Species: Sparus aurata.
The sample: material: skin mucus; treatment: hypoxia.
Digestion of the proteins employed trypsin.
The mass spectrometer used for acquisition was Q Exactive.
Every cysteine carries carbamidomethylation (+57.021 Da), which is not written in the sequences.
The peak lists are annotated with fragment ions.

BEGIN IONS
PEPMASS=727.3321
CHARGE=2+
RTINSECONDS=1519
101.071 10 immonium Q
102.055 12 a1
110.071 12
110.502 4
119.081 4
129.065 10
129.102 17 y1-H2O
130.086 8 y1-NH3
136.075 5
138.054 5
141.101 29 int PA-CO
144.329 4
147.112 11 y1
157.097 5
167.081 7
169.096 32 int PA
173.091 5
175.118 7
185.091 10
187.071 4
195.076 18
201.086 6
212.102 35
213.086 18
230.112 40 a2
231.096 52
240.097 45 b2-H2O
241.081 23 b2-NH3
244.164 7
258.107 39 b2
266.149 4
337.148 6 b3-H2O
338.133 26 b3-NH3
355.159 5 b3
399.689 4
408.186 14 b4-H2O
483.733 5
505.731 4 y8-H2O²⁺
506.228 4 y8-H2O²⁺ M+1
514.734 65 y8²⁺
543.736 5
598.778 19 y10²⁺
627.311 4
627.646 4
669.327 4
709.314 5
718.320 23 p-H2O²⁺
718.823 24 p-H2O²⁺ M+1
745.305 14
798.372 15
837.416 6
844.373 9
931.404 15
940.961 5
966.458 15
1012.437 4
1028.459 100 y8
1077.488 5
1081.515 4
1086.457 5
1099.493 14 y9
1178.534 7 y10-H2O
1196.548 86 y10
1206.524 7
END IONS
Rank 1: EQPAM[Oxidation]CTM[Oxidation]RIGK
Confidence in the match: 90%
Mods: oxidation on M5 and oxidation on M8 | Chemical formula: C57H100N18O20S3 | Precursor mass error: -1.9 ppm | Intensity explained: 65% | Cleavages seen: 4 of 11 | Source protein: Vacuolar protein sorting 13 homolog D (VPS13D, A0A671WBX4) | Protein positions: 3293-3304 | Protein's organism: Sparus aurata